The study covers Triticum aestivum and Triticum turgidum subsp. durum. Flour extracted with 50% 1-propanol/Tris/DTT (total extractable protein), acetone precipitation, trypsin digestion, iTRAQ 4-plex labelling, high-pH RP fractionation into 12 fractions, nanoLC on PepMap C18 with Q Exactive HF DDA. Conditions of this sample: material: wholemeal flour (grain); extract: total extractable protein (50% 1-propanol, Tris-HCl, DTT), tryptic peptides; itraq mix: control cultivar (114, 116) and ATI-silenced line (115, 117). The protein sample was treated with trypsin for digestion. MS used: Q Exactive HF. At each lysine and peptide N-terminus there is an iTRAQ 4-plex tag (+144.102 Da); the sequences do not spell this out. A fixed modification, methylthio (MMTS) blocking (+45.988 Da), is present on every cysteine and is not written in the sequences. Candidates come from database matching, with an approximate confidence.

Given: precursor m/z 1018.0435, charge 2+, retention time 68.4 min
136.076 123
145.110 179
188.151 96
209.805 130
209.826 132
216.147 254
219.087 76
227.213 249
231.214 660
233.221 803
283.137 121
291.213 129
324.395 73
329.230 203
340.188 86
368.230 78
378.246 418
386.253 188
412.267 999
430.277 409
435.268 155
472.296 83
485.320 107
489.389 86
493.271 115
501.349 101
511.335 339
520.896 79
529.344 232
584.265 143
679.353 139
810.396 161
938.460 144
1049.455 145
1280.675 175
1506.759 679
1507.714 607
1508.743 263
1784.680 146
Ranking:
1) ALTVPELTQQMWDSK (99%)
Mods: only the fixed ones | Chemical formula: C85[13C]6H147N21[15N]2O27S | Monoisotopic mass: 2034.0699 Da | Intensity explained: 50% | Neutral mass: 2034.072 Da | Residues whose order the peaks leave open: P5-Q9
Ions assigned:
291.213	y1
378.246	y2
493.271	y3
679.353	y4
810.396	y5
938.460	y6
1506.759	y11
216.147	b1
329.230	b2
430.277	b3
529.344	b4
412.267	b3-H2O
511.335	b4-H2O
188.151	a1
501.349	a4
340.188	int. PEL
145.110	cleaved tag